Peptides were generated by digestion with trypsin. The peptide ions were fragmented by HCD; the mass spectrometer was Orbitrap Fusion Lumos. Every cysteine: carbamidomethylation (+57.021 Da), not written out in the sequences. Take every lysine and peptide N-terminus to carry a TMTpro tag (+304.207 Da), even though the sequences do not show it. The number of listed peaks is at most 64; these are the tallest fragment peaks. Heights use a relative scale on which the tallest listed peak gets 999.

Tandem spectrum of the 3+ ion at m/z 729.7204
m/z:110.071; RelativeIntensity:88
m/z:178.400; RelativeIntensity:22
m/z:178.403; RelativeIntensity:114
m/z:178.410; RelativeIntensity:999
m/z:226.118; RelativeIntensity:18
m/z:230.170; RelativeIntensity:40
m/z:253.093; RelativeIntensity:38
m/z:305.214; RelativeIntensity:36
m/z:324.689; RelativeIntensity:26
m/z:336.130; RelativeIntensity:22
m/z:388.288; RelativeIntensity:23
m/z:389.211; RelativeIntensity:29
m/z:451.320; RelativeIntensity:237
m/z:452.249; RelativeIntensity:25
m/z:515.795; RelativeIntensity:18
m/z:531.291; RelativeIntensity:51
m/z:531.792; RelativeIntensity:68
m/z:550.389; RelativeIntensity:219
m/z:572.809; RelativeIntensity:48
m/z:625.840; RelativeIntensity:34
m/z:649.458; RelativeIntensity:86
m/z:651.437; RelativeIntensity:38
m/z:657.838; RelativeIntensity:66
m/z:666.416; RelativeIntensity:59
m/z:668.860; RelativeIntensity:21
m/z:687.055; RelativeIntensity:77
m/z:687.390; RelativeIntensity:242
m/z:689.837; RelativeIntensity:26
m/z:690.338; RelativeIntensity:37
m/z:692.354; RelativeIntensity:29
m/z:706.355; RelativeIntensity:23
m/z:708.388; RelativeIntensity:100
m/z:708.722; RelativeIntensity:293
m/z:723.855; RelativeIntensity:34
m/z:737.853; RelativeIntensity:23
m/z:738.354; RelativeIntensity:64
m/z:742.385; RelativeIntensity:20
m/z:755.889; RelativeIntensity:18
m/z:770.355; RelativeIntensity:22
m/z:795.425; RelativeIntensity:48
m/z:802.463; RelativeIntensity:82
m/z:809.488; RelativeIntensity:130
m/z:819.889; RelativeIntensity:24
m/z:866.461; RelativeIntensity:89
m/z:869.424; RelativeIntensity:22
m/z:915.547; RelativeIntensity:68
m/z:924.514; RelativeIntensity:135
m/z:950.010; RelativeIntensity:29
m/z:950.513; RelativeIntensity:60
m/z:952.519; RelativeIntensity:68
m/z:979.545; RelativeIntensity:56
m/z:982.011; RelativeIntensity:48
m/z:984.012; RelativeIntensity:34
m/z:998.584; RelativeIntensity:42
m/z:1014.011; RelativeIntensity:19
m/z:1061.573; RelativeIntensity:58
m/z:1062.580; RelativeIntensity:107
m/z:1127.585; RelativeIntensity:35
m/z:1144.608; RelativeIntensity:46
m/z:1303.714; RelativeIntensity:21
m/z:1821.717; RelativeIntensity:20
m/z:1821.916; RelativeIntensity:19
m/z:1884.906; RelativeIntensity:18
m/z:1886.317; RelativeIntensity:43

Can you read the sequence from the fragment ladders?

The precursor ion (m/z 729.7204, charge 3+) has a neutral mass of 2186.139 Da.

From a start of water plus a proton (19.018), the y ions read from the C-terminal end:
y1 451.320: +432.302 = K(+304.21)
y2 550.389: +99.069 = V
y3 649.458: +99.069 = V
y4 809.488: +160.030 = C(+57.02)
y5 924.514: +115.026 = D
y6 1061.573: +137.059 = H
Mass difference, last y ion to MH+: 1125.57 = a gap of unknown composition

The b series goes from the N-terminus, and its starting value is a proton (1.007):
b1 452.249: +451.242 = M(+15.99) with the terminal +304.21
b(n) 795.425: +343.176 = a gap of unknown composition
b(n) 866.461: +71.036 = A
b(n) 979.545: +113.084 = L/I

The complement of y 1061.573 lies 147.04 from b 979.545: M(+15.99)

Result: M[Oxidation][343.176 Da]ALM[Oxidation]HDCVVK, incomplete where a mass is shown. Mass does not tell L from I, so L stands for either.

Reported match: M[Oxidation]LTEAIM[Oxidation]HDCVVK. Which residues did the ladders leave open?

LTE accounts for the 343.176 gap (calc. 343.174).
Total: 2186.139 Da calculated, 2186.139 Da from the precursor.

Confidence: almost certain
Identified fragments:
110.071  Imm-H
305.214  intact tag
451.320  y1
452.249  b1
531.291  y6^2+
550.389  y2
649.458  y3
689.837  b9^2+
690.338  b9^2+ 13C
708.388  parent-CH4SO^3+
795.425  b4
802.463  b5-CH4SO
809.488  y4
866.461  b5
915.547  b6-CH4SO
924.514  y5
979.545  b6
1061.573  y6
1062.580  b7-CH4SO
1144.608  y7-CH4SO